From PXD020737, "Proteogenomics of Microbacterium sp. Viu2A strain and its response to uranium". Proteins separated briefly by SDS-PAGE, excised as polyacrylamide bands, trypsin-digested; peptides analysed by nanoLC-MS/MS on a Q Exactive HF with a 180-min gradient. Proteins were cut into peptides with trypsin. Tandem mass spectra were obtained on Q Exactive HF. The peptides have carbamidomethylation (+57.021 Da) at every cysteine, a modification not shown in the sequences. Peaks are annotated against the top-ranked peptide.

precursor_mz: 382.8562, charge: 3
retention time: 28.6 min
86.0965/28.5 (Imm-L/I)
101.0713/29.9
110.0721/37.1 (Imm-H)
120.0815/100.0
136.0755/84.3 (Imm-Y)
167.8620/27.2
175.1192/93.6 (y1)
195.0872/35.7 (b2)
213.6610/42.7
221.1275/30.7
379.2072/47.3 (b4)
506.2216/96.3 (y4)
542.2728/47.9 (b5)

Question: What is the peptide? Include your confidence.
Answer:
1) HGLAYVSEDR - 99%

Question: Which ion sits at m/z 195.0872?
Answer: The ion b2 accounts for m/z 195.0872: the first 2 residues (HG), charge 1+.